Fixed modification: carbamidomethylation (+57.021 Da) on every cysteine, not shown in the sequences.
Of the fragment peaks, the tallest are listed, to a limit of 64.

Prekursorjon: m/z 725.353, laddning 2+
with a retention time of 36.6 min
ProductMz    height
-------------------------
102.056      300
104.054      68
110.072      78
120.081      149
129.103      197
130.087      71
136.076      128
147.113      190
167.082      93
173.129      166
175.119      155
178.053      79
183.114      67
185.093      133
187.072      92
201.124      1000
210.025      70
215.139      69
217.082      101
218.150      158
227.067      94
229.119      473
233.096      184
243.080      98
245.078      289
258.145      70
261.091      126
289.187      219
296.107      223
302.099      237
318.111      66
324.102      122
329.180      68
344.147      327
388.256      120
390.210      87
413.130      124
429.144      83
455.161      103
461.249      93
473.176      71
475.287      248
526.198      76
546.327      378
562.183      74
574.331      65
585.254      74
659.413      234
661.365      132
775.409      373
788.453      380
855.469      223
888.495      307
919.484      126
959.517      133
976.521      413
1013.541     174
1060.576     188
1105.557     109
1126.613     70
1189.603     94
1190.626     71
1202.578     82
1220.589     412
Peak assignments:
y7	775.409
y8	888.495
a1	102.056
y10	1060.576
a2	233.096
y1	175.119
y9	959.517
y6	661.365
b2	261.091
b2-H2O	243.080
y4	461.249
y3	390.210
b4-H2O	473.176
immonium M	104.054
y5	574.331
Candidate: EMETAINSLASQR (confidence 0.99)
Elemental formula: C58H100N18O23S; Monoisotopic mass: 1448.6929 Da; Matched intensity: 21%; Bonds covered: 10 of 12; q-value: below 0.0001; From protein: Probable kinetochore protein SPC25 (SPC25, Q4IMM0); Neutral mass: 1448.691 Da
Probably co-isolated: VEDEGMEIASVAAK [z=2] - y1 147.113, y2 218.150, b2 229.119, y3 289.187, b3 344.147, y4 388.256, y5 475.287, y6 546.327, y7 659.413, y8 788.453, y10 976.521, y11 1105.557, y12 1220.589

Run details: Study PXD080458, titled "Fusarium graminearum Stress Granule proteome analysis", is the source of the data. Organism: Fusarium graminearum. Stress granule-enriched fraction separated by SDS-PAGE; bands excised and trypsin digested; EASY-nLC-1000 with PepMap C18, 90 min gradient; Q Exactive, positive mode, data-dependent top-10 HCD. Sample details: extract: stress granule-enriched fraction. Protein cleavage by trypsin. The instrument used was Q Exactive.